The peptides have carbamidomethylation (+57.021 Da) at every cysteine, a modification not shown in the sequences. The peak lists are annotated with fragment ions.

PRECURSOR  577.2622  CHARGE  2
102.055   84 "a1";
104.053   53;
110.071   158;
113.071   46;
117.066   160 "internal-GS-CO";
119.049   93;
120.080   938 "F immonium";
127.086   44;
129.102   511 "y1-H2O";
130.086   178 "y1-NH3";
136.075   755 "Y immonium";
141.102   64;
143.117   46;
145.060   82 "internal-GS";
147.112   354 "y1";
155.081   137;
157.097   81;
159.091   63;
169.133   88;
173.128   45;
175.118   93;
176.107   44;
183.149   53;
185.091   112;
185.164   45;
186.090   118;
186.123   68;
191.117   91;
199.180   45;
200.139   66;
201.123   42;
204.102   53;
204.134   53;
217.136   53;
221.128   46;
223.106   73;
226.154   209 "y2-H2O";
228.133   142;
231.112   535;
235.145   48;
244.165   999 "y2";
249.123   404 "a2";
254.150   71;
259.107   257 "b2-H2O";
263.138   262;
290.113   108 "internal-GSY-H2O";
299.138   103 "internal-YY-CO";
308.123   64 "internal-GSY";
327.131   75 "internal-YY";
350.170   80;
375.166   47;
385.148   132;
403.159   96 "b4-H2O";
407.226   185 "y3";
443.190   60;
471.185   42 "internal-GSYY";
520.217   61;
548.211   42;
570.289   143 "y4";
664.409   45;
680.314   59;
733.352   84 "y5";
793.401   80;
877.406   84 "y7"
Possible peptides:
1. EFGSYYYPK (confident, 99%)
PTMs: none
Chemical formula: C57H72N10O16
Precursor mass error: -2.5 ppm
Matched intensity: 62%
Bond coverage: 6 of 8
Stretches of unproven order: E1-F2, G3-S4

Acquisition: Enzymatic digestion was performed using trypsin. The peptide ions were fragmented by HCD; the mass spectrometer was Q Exactive.